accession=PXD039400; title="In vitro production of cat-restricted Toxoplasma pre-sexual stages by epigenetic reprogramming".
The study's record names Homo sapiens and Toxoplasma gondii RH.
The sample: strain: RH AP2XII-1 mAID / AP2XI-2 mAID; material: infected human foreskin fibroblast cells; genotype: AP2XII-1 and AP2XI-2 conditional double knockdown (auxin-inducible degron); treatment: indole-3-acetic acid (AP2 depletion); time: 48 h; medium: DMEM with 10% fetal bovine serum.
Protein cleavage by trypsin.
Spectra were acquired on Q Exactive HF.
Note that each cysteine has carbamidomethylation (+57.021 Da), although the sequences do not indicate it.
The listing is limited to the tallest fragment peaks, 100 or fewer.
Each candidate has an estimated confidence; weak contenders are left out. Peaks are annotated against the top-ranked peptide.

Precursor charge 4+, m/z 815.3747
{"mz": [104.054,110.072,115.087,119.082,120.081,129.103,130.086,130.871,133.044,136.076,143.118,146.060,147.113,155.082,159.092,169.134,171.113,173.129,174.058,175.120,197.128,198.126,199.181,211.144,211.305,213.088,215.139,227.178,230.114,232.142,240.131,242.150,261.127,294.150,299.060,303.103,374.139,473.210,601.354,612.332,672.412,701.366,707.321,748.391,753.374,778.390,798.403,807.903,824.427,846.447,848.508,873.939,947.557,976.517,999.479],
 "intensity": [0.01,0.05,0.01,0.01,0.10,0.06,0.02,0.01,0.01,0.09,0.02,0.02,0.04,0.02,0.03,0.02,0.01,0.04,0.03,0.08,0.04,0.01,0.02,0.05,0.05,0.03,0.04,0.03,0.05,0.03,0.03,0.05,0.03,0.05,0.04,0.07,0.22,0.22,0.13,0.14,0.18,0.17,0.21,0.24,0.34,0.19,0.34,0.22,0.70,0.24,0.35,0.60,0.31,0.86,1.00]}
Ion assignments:
- y1 +R, 175.120
- y2 +G, 232.142
- y6, 748.391
- y8 +HN, 999.479
- y12^2, 753.374
- y14^2 +AA, 824.427
- y15^2 +V, 873.939
- b2 +TQ, 230.114
- b2-NH3, 213.088
- AV-CO internal, 143.118
- AV internal, 171.113
- AVA internal, 242.150
- imm. M, 104.054
- imm. H, 110.072
- imm. Y, 136.076
Hits:
1. TQMAMMEMGTEAEAVAAVMYLHNHELHGR (probable, 90%)
PTMs: none
Molecular formula: C136H216N40O43S5
Calculated monoisotopic mass: 3257.4549 Da
Mass error: +4.6 ppm
Intensity explained: 42%
Backbone bonds with an ion: 8 of 28
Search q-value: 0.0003
Species: Toxoplasma gondii
Precursor neutral mass: 3257.470 Da